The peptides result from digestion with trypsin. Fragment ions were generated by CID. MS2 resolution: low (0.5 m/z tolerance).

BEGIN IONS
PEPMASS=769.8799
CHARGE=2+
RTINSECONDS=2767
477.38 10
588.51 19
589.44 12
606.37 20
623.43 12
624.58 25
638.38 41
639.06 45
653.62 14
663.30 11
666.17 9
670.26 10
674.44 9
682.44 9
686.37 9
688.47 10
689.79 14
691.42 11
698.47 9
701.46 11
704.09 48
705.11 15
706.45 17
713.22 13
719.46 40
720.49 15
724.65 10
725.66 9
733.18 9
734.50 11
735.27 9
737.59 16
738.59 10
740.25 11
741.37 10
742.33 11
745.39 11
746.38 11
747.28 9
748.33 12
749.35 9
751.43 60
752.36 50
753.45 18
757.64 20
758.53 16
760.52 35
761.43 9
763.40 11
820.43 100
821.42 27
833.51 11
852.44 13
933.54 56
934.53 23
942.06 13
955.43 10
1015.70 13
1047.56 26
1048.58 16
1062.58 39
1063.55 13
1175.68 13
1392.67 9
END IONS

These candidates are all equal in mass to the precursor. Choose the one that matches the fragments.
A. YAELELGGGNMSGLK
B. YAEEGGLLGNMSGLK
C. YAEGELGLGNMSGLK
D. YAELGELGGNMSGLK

The peptide is YAELELGGGNMSGLK (A).

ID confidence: high
Assignments:
706.45 → y7
763.40 → y8
820.43 → y9
933.54 → y10
1062.58 → y11
1175.68 → y12
477.38 → b4
606.37 → b5
719.46 → b6
833.51 → b8
1392.67 → b14
745.39 → y8-H2O
701.46 → b6-H2O
691.42 → a6
688.47 → y14++ or y7-H2O
760.52 → prec-H2O++
720.49 → b6 13C
821.42 → y9 13C
934.53 → y10 13C
1063.55 → y11 13C